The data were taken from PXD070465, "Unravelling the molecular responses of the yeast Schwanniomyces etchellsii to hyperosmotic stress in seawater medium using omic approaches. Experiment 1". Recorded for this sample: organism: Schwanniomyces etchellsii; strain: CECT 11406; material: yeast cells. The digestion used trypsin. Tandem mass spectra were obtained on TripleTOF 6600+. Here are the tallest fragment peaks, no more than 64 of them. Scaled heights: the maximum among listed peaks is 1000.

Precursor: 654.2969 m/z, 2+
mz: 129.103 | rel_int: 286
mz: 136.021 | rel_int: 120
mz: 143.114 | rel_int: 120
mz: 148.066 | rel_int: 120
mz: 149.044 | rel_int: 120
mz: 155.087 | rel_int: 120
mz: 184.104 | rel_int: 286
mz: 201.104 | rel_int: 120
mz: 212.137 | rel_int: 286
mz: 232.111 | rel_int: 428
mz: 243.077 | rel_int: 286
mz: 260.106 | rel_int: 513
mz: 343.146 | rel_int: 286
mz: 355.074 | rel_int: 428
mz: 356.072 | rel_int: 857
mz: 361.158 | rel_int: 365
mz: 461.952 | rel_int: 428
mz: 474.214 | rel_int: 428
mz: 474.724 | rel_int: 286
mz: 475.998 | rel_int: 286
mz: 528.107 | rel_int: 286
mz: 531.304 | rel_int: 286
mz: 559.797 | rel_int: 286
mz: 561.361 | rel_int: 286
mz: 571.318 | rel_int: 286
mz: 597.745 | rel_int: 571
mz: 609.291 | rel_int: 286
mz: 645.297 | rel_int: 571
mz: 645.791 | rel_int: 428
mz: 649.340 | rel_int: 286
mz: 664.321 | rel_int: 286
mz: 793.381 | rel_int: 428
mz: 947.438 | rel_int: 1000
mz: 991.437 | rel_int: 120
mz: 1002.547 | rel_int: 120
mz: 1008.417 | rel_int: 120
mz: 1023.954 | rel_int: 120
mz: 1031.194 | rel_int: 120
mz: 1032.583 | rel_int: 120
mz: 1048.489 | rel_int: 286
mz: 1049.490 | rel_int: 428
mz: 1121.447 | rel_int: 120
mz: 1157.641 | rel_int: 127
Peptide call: QMTPGESTDVSR [90%]
Modifications: none | Chemical formula: C51H86N16O22S | Calculated monoisotopic mass: 1306.5823 Da | Share of listed intensity explained: 37% | Backbone bonds with an ion: 4 of 11 | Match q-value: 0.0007
Peak assignments: a2 = 232.111, b2-NH3 = 243.077, b2 = 260.106, b3-H2O = 343.146, b3 = 361.158, precursor-H2O++ = 645.297, precursor-NH3++ = 645.791, y6 = 664.321, y7 = 793.381, y9 = 947.438, y10 = 1048.489